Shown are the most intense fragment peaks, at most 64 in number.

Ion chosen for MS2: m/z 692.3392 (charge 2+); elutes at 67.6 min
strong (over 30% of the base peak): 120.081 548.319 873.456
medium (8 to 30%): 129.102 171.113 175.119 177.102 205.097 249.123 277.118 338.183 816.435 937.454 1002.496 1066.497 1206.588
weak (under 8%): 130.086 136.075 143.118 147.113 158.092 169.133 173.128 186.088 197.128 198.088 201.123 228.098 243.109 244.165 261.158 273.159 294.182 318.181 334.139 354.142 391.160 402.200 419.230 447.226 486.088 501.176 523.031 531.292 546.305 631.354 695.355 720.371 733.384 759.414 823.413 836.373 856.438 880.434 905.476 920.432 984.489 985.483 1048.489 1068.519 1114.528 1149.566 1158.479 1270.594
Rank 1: IGFEGGQM(ox)PLYR [near certain, 99%]
Mods: oxidation on M8 | Elemental formula: C62H94N16O18S | Mass error: -1.0 ppm | Share of listed intensity explained: 83% | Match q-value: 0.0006 | Order not fixed by the main ion series: P9-L10
Peak assignments: 120.081 (immonium F) | 136.075 (immonium Y) | 143.118 (a2) | 158.092 (y1-NH3) | 171.113 (b2) | 175.119 (y1) | 177.102 (int. GF-CO) | 186.088 (int. GQ) | 205.097 (int. GF) | 243.109 (int. GGQ) | 249.123 (int. FE-CO) | 277.118 (int. FE) | 318.181 (b3) | 334.139 (int. GFE) | 338.183 (y2) | 391.160 (int. GFEG) | 419.230 (a4) | 447.226 (b4) | 531.292 (y4-NH3) | 548.319 (y4) | 631.354 (y5-CH4SO) | 695.355 (y5) | 759.414 (y6-CH4SO) | 816.435 (y7-CH4SO) | 823.413 (y6) | 873.456 (y8-CH4SO) | 880.434 (y7) | 920.432 (y8-NH3) | 937.454 (y8) | 1002.496 (y9-CH4SO) | 1048.489 (y9-H2O) | 1066.497 (y9) | 1149.566 (y10-CH4SO) | 1206.588 (y11-CH4SO) | 1270.594 (y11)

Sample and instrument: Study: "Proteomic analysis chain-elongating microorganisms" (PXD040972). Recorded for this sample: organism: Clostridium kluyveri-dominated enrichment culture; material: cell pellet; medium: mineral medium. Protease: trypsin. The instrument was Q Exactive, and the fragmentation method was HCD.